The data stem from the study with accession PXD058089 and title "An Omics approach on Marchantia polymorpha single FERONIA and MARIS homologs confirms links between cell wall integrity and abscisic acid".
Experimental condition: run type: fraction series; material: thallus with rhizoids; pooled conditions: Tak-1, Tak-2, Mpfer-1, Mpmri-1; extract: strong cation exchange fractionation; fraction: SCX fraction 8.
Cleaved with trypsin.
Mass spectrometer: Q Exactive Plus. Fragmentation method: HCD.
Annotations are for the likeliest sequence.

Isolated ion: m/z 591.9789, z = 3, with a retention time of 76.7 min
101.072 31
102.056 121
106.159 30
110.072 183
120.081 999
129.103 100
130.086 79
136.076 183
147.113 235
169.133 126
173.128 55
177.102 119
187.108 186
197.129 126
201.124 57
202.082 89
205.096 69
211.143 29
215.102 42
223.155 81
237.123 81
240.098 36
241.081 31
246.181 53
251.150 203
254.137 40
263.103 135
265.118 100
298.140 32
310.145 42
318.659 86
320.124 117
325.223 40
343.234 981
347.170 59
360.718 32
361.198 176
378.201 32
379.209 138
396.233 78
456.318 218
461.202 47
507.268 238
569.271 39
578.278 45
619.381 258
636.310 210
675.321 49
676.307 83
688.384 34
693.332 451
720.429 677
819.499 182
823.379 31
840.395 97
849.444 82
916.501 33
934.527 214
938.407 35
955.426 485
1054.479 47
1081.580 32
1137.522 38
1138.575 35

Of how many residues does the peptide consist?
15 residues long.

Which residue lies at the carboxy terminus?
Lysine, K.

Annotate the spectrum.
147.113 y1 +K
246.181 y2 +V
343.234 y3 +P
456.318 y4 +L
619.381 y5 +Y
720.429 y6 +T
360.718 y6++
819.499 y7 +V
934.527 y8 +D
251.150 b2 +HL
379.209 b3 +Q
507.268 b4 +Q
254.137 b4++
636.310 b5 +E
318.659 b5++
693.332 b6 +G
347.170 b6++
840.395 b7 +F
955.426 b8 +D
578.278 b10++ +VT
129.103 y1-H2O
130.086 y1-NH3
325.223 y3-H2O
361.198 b3-H2O
310.145 b5-NH3++
675.321 b6-H2O
676.307 b6-NH3
823.379 b7-NH3
938.407 b8-NH3
569.271 b10-H2O++
223.155 a2
169.133 internal-PV-CO
173.128 internal-VT-CO
177.102 internal-GF-CO
187.108 internal-DV-CO
197.129 internal-PV
201.124 internal-VT
205.096 internal-GF
211.143 internal-LP
215.102 internal-DV
237.123 internal-TY-CO
263.103 internal-FD
265.118 internal-TY
320.124 internal-GFD
378.201 internal-TYL
101.072 imm. Q
102.056 imm. E
110.072 imm. H
120.081 imm. F
136.076 imm. Y

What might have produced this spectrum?
HLQQEGFDVTYLPVK
Probability correct: 99%

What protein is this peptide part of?
cysteine desulfurase (AXG93_107s1240, A0A176WJF5), residues 183 to 197 (not unique: other genes encoding it, 1).

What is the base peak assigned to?
m/z 120.081 = imm. F; the immonium ion of phenylalanine.

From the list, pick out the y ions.
y1, y2, y3, y4, y5, y6, y7 and y8.